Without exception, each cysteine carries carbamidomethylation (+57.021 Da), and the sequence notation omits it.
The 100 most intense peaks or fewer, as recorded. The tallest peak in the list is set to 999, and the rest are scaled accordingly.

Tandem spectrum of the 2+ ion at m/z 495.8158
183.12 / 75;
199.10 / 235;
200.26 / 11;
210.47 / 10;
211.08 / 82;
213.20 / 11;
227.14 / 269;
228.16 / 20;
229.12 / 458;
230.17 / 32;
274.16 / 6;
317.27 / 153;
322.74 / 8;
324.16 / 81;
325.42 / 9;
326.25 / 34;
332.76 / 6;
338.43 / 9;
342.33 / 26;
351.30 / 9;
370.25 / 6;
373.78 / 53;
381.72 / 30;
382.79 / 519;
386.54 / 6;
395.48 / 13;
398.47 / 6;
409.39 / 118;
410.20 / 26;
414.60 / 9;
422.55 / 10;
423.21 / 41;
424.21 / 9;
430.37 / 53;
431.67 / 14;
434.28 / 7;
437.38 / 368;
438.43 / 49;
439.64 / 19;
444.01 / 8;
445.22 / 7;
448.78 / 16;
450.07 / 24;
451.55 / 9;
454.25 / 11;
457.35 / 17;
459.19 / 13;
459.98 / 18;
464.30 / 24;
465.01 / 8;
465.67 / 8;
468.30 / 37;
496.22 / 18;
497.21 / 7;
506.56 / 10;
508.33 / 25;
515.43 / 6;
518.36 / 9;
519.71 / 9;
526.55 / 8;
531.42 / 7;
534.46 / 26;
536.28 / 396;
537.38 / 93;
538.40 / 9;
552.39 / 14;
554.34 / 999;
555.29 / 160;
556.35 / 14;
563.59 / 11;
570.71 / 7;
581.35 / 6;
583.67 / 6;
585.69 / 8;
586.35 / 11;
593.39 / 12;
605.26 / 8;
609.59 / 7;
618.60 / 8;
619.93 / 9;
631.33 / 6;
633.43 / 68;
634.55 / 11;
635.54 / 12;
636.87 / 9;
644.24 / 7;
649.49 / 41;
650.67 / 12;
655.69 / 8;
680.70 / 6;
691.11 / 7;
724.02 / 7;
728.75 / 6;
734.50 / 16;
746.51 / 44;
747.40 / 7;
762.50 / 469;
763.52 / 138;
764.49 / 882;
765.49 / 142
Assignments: 554.34 [y5], 764.49 [y7], 762.50 [b7], 229.12 [y2], 437.38 [b4], 227.14 [b2], 199.10 [a2], 555.29 [y5 isotope], 765.49 [y7 isotope], 763.52 [b7 isotope], 409.39 [a4], 211.08 [y2-H2O], 324.16 [b3], 438.43 [b4 isotope], 746.51 [y7-H2O], 342.33 [y3], 534.46 [b5], 747.40 [y7-H2O isotope]
Sequence: LIPIPDLPL (prob. 0.99)
Theoretical neutral mass: 989.6161 Da
Precursor mass error: +0.9 ppm
Protein's organism: Mesomycoplasma hyopneumoniae
Specificity: one end was not made by the enzyme

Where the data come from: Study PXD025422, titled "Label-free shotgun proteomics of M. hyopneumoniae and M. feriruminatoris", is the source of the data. Organisms in this study: Mesomycoplasma hyopneumoniae 232 and Mycoplasma feriruminatoris. The sample: strain: 232; material: cells; medium: Hayflick medium without glucose with 0.5% sodium pyruvate; time: 48 h growth. Digestion: trypsin. Precursors were fragmented using CID; instrument: LTQ Orbitrap Velos. Fragment m/z values are accurate only to about 0.5.